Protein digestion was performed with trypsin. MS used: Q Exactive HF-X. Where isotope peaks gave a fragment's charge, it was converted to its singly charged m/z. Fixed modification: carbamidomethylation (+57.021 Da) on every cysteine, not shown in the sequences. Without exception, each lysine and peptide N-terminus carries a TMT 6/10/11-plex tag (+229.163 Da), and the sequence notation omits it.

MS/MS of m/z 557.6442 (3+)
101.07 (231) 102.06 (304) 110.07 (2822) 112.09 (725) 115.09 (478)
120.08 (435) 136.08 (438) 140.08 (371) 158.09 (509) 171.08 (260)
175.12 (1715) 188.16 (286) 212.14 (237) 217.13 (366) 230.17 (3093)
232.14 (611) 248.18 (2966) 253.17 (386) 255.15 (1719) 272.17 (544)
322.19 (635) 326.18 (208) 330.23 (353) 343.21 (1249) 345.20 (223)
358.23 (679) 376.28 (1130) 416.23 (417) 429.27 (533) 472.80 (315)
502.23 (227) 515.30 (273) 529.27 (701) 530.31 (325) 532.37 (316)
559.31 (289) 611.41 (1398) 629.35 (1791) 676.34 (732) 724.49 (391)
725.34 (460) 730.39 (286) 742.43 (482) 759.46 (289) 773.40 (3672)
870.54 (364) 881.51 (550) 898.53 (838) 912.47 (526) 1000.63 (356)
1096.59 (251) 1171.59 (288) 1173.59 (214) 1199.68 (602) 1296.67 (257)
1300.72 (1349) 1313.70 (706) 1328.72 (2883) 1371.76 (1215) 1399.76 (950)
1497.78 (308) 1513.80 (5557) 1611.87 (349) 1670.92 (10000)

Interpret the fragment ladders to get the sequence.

Precursor neutral mass is 1669.911 Da (m/z 557.6442, charge state 3+).

Beginning at water plus a proton (19.018), read the y ions from the C-terminus:
y1 175.12: +156.10 = R
y2 272.17: +97.05 = P
y3 343.21: +71.04 = A
y ion 529.27: +186.06 = tentatively W, or A + D, or E + G, order unknown
y ion 676.34: +147.07 = F
y ion 773.40: +97.06 = P
y ion 1313.70: +540.30 = a gap, left open
From the final y ion to the full peptide (MH+): 357.22 = Q with the terminal +229.16

b series (read from the N-terminus; start 1.007, a proton):
b1 358.23: +357.22 = Q with the terminal +229.16
b2 429.27: +71.04 = A
b4 629.35: +200.08 = tentatively A + E, order unknown
b5 742.43: +113.08 = L/I
b6 898.53: +156.10 = R
b ion 1199.68: +301.15 = a gap, left open
b ion 1328.72: +129.04 = E
b ion 1399.76: +71.04 = A
From: last b ion; to: whole peptide (MH+ - H2O); difference: 253.15 = tentatively P + R, order unknown

The complement of y 529.27 lies 57.02 from b 1199.68: G

So far the sequence reads QA[gap 200.08]LRPFGEAPR, with masses in place of the unread parts. Leu and Ile weigh the same, so both are written L.

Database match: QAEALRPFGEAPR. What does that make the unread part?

EA accounts for the 200.08 gap (calc. 200.080).
Total: 1669.910 Da calculated, 1669.911 Da from the precursor.

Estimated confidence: confident, 99%
Matched peaks: {"precursor": 1670.92, "y7": 773.40, "tag ion": 230.17, "b10": 1328.72, "b4": 629.35, "y2-NH3": 255.15, "y1": 175.12, "a10": 1300.72, "y3": 343.21, "a11": 1371.76, "b11": 1399.76, "b6": 898.53, "y6": 676.34, "imm R-NH3": 112.09, "y12": 1313.70, "y5": 529.27, "b1": 358.23, "b9": 1199.68, "b6-NH3": 881.51, "y2": 272.17, "b2": 429.27, "y8-NH3": 912.47, "y1-NH3": 158.09, "b5": 742.43, "imm F": 120.08, "a6": 870.54, "a1": 330.23, "a3": 530.31, "imm E": 102.06, "y12-NH3": 1296.67, "y10-NH3": 1096.59, "imm Q": 101.07, "PFGEA internal": 502.23, "y3-NH3": 326.18}